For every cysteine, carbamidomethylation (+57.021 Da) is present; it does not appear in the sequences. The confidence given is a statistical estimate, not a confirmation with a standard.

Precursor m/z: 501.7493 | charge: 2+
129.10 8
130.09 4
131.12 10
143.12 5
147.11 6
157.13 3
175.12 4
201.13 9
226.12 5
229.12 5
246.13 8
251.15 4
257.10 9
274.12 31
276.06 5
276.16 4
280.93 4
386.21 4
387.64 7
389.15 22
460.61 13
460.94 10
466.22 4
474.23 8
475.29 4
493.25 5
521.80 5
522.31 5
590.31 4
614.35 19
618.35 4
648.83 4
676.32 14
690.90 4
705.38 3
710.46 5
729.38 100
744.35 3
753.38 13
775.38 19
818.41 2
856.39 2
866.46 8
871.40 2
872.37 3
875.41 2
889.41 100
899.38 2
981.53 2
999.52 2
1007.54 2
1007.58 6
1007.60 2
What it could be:
1. ICDIPQEK, probability 98%
Molecular formula: C42H71N11O15S; Calculated mass: 1001.4852 Da; Matched intensity: 62%; Bond coverage: 5 of 7; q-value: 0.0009; Measured neutral mass: 1001.484 Da
Ions assigned: 129.10 -> y1-H2O, 130.09 -> y1-NH3, 147.11 -> y1, 226.12 -> internal-PQ, 229.12 -> internal-DI, 246.13 -> a2, 274.12 -> b2, 276.06 -> internal-CD, 276.16 -> y2, 386.21 -> y3-H2O, 389.15 -> b3, 614.35 -> y5, 729.38 -> y6, 856.39 -> b7, 871.40 -> y7-H2O, 872.37 -> y7-NH3, 889.41 -> y7

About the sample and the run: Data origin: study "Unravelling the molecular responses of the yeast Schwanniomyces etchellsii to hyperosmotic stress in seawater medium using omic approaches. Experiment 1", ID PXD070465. Recorded for this sample: organism: Schwanniomyces etchellsii; strain: CECT 11406; material: yeast cells. Proteins were proteolysed with trypsin. The experiment used TripleTOF 6600+ as its mass spectrometer.